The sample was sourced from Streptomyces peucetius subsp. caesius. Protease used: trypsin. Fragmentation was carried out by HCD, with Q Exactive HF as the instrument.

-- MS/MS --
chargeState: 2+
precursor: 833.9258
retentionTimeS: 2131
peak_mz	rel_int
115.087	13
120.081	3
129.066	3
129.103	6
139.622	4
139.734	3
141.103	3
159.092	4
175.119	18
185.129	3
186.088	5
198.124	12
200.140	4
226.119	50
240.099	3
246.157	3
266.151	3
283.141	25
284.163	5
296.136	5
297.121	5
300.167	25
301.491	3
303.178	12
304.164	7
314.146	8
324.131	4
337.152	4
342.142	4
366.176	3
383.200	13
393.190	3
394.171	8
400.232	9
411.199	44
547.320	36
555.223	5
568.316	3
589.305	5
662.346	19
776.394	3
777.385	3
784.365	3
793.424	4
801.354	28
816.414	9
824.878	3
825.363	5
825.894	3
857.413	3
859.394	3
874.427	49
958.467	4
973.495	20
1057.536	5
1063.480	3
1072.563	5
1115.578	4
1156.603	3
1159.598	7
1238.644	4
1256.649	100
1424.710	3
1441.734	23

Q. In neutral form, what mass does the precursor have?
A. 1665.837 Da. Working: subtract the proton mass 1.00728 from the m/z, then multiply by 2.

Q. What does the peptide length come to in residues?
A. Peptide length = 16 residues.

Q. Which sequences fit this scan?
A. PQGQPSVVPDDGLTTR (99%)

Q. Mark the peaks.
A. 175.119 [y_1], 547.320 [y_5], 662.346 [y_6], 874.427 [y_8], 973.495 [y_9], 1072.563 [y_10], 1159.598 [y_11], 1256.649 [y_12], 1441.734 [y_14], 226.119 [b_2], 283.141 [b_3], 411.199 [b_4], 793.424 [b_8], 1238.644 [y_12-H2O], 1424.710 [y_14-NH3], 393.190 [b_4-H2O], 394.171 [b_4-NH3], 776.394 [b_8-NH3], 198.124 [a_2], 186.088 [int(QG)], 266.151 [int(PSV-H2O)], 284.163 [int(PSV)], 314.146 [int(QGQ)]